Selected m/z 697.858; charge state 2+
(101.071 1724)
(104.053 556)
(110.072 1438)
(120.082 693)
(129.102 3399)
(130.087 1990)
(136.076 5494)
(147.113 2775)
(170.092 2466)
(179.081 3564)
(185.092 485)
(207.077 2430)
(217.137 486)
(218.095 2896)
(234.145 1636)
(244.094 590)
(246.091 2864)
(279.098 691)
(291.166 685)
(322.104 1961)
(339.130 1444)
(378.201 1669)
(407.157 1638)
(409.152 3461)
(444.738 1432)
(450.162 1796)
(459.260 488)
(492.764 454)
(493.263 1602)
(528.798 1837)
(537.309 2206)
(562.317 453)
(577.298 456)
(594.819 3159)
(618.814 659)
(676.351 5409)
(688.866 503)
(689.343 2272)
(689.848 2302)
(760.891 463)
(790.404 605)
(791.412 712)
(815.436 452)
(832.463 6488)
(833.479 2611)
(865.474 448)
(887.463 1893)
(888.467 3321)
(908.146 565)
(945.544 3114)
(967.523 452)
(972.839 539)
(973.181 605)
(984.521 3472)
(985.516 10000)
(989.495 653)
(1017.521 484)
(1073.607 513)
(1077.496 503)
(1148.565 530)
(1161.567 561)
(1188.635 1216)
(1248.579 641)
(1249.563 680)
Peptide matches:
  (carb)-YDQLGGRLASGSK (firm, 99%)
Modified residues: carbamylation on the N-terminus; Elemental formula: C58H95N19O21; Matched intensity: 48%; Cleavages seen: 9 of 12; Protein: WD repeat-containing protein 3 (WDR3, Q9UNX4); Location: 115-127; Taxon: Homo sapiens; Measured neutral mass: 1393.701 Da
Annotated peaks: imm Q = 101.07, y(1)-H2O = 129.10, y(1)-NH3 = 130.09, imm Y = 136.08, y(1) = 147.11, a(1) = 179.08, b(1) = 207.08, y(2) = 234.15, int(DQ) = 244.09, y(3) = 291.17, b(2) = 322.10, y(4) = 378.20, b(3) = 450.16, y(11)-NH3^2+ = 528.80, y(11)^2+ = 537.31, y(6) = 562.32, y(12)^2+ = 594.82, precursor-NH3^2+ = 689.34, precursor-NH3^2+ M+1 = 689.85, y(9)-NH3 = 815.44, y(9) = 832.46, y(10) = 945.54, b(9) = 1017.52, y(11) = 1073.61, b(11) = 1161.57, y(12) = 1188.64

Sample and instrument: Organism: Homo sapiens. Recorded for this sample: strain: U2OS; treatment: hydroxyurea; time: 2 h; extract: His10-SUMO-2 conjugate purification (denaturing). Proteins were cut into peptides with trypsin. Fragmentation used: HCD.